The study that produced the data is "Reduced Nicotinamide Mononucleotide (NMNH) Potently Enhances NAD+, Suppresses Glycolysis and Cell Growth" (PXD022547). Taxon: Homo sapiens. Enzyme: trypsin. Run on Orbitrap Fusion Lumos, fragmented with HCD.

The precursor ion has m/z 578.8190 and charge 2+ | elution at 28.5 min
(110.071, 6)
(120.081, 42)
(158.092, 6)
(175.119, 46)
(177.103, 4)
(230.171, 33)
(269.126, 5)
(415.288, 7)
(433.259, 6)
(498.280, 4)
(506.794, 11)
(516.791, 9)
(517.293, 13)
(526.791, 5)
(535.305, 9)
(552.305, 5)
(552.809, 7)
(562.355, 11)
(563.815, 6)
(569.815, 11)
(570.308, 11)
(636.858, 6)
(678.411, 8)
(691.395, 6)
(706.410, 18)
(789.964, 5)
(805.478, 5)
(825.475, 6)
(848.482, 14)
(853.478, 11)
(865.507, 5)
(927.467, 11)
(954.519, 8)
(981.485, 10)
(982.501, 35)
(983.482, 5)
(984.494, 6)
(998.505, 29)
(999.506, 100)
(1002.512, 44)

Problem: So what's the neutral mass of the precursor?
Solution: M = (m/z − 1.00728) × 2 = 1155.623 Da.

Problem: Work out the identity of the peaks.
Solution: 120.081 imm F; 158.092 y1-NH3; 175.119 y1; 230.171 intact tag; 433.259 y5 2+; 498.280 y6-NH3 2+; 506.794 y6 2+; 526.791 y7-NH3 2+; 535.305 y7 2+; 562.355 internal-FGK[+229.1629]; 569.815 parent-H2O 2+; 570.308 parent-NH3 2+; 678.411 a5; 691.395 internal-GK[+229.1629]FE; 706.410 b5; 848.482 y5-NH3; 853.478 b6; 865.507 y5

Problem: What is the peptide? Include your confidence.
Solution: SGFGK[+229.1629]FER [0.99]

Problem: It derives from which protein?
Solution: ATP-dependent RNA helicase DDX3X (DDX3X, O00571), residues 114 to 121.

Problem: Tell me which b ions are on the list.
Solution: b5 and b6.

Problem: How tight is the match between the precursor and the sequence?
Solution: m/z (calc) = 578.8193; error = -0.4 ppm.